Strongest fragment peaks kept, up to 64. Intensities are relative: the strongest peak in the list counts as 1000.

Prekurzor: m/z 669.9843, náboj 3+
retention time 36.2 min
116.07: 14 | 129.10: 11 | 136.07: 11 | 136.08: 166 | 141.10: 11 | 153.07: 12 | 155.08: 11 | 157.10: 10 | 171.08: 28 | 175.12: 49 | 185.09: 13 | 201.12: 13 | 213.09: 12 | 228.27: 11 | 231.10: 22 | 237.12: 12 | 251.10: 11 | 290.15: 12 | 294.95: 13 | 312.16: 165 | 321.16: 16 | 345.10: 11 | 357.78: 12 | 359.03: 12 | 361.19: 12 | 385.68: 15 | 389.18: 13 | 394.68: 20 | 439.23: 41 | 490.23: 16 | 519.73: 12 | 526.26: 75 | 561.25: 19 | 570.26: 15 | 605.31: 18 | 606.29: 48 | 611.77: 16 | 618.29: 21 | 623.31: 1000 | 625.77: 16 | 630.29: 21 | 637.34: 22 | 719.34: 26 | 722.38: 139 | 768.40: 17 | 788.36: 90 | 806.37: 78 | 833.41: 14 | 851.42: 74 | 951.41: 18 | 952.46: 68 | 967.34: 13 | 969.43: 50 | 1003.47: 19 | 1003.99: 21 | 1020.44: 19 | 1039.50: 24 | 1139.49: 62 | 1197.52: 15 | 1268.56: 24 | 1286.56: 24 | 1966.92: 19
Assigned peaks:
mz,ion
175.12,y1
439.23,y3
526.26,y4
623.31,y5
312.16,y5^2
722.38,y6
851.42,y7
952.46,y8
1039.50,y9
389.18,b4
490.23,b5
618.29,b6
719.34,b7
806.37,b8
969.43,b9
1286.56,b12
321.16,y2-NH3
605.31,y5-H2O
606.29,y5-NH3
833.41,y7-H2O
788.36,b8-H2O
951.41,b9-H2O
1139.49,b11-H2O
1268.56,b12-H2O
141.10,a2
361.19,a4
155.08,internal PG
157.10,internal PS-CO
185.09,internal PS
213.09,internal TE-H2O
231.10,internal TE
251.10,internal SY
136.08,imm. Y
Top hit: APGYTQTSYSTEVPSTYR
Est. probability: 0.99
Modifications: none | Elemental formula: C88H130N22O32 | Intensity explained: 84% | Cleavages seen: 13 of 17 | From protein: BAG family molecular chaperone regulator 4 (BAG4, O95429) | Protein's organism: Homo sapiens | Order not shown by the fragments: A1-Y4, T16-Y17

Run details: The sample is from Homo sapiens. Frag. method: HCD.